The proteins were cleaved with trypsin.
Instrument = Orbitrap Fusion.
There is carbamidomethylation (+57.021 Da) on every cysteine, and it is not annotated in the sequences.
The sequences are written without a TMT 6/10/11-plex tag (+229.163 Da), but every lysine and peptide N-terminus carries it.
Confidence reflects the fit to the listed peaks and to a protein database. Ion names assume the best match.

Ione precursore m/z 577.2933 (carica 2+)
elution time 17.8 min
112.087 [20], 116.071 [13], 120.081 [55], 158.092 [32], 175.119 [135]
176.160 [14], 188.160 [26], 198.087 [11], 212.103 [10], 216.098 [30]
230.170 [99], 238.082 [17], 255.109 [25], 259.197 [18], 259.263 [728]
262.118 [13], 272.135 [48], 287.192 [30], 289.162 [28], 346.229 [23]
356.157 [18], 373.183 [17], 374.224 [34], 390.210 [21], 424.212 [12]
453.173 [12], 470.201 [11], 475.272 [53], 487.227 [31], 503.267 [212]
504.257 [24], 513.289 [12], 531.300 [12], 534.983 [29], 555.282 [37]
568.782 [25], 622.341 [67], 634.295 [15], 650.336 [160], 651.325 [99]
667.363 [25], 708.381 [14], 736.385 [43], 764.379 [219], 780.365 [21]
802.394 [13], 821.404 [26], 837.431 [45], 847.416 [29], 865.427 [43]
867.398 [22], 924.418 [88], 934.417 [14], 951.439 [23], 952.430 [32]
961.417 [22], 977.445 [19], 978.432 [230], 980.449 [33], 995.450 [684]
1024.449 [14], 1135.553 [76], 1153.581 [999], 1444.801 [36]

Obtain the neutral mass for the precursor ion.
Evaluating 2 × (m/z − 1.00728) gives 1152.572 Da.

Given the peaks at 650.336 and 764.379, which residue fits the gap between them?
They sit 114.043 apart, and that matches asparagine (N) (residue mass 114.043).

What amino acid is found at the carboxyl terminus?
It is arginine (R).

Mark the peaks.
y1 +R: 175.119
y2 +N: 289.162
y3 +T: 390.210
y4 +N: 504.257
y5 +F: 651.325
y6 +E: 780.365
y7 +S: 867.398
b1 +G: 287.192
b2 +S: 374.224
b3 +E: 503.267
b4 +F: 650.336
b5 +N: 764.379
b6 +T: 865.427
y1-NH3: 158.092
y2-NH3: 272.135
y3-NH3: 373.183
y4-NH3: 487.227
y5-NH3: 634.295
b6-H2O: 847.416
a1: 259.197
a2: 346.229
a3: 475.272
a4: 622.341
a5: 736.385
a6: 837.431
prec-NH3 2+: 568.782
prec: 1153.581
imm R-NH3: 112.087
imm F: 120.081
whole tag: 230.170

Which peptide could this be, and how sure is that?
#1 GSEFNTNR 99%